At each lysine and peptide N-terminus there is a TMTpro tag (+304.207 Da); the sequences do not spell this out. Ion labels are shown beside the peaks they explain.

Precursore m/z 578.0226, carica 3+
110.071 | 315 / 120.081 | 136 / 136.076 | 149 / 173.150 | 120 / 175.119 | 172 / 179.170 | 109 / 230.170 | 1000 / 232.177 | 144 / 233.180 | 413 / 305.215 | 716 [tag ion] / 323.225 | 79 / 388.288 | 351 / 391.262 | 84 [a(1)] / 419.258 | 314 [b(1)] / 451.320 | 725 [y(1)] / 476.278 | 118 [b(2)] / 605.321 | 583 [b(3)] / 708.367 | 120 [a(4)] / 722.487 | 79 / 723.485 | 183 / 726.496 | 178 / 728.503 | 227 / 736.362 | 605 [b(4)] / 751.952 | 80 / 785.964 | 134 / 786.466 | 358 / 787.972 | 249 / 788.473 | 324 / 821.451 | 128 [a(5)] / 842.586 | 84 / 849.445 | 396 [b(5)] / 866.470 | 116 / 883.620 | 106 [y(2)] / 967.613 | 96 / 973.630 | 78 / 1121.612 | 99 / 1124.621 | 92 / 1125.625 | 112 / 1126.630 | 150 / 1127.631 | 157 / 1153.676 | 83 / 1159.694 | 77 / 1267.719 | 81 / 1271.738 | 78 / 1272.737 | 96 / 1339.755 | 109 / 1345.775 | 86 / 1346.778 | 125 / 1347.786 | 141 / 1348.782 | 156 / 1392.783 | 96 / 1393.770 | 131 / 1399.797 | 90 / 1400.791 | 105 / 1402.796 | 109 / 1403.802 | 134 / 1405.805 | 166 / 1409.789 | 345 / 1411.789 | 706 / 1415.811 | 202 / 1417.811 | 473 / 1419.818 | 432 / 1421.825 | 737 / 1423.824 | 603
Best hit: NGEMIKK
P(correct): 0.99
Modified residues: only the fixed ones
Calculated monoisotopic mass: 1731.0535 Da
Error: -4.3 ppm
Explained intensity: 26%
Backbone bonds with an ion: 6 of 6
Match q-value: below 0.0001
Order not shown by the fragments: none

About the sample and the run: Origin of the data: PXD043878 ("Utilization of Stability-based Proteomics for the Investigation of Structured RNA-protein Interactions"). Sample origin: Homo sapiens. Sample conditions: strain: LNCaP; material: nuclear lysate. Proteins were digested with trypsin. Data were collected with HCD fragmentation on Orbitrap Exploris 480.